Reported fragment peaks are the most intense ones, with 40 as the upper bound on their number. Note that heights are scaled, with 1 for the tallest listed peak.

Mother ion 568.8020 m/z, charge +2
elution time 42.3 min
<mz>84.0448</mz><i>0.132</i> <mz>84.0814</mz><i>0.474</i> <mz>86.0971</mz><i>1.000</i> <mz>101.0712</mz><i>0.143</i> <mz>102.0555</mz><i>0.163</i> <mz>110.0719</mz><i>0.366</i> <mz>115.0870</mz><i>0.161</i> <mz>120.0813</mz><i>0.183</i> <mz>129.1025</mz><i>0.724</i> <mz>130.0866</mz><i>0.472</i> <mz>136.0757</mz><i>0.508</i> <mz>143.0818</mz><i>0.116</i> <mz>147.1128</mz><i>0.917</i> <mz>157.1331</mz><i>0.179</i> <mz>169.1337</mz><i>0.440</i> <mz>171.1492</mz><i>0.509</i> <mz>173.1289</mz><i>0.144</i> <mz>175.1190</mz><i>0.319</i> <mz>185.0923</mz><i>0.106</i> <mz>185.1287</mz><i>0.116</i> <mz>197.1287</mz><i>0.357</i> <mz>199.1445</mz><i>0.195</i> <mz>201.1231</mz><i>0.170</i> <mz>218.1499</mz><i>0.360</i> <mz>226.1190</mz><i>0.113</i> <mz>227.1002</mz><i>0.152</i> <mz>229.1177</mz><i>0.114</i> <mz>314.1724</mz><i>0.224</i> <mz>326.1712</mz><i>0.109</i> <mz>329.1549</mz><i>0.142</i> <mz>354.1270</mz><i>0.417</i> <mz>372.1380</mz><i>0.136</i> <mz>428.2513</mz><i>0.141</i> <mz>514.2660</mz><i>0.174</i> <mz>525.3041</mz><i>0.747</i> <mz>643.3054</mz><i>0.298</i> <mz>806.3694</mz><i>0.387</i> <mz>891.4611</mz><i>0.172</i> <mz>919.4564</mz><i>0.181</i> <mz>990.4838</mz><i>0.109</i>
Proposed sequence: RLEDEYIAK
P(correct): 99%
Modifications: none; Monoisotopic mass: 1135.5873 Da; Matched intensity: 53%; Bonds covered: 5 of 8; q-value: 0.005; From protein: U6 snRNA-associated Sm-like protein LSm1 (lsm-1, Q20229); Location: 99-107; Taxon: Caenorhabditis elegans; Stretches of unproven order: R1-D4
Interpreted peaks:
- L/I immonium, 86.0971
- y1, 147.1128
- y1-H2O, 129.1025
- Y immonium, 136.0757
- K-NH3 immonium, 84.0814
- y1-NH3, 130.0866
- b6, 806.3694
- y2, 218.1499
- b5, 643.3054
- b7, 919.4564
- b4, 514.2660
- a7, 891.4611
- y2-NH3, 201.1231
- E immonium, 102.0555
- E-H2O immonium, 84.0448
- b8, 990.4838

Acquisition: Species in the dataset: Caenorhabditis elegans and Homo sapiens. enzyme=trypsin. These are HCD spectra acquired on Q Exactive HF.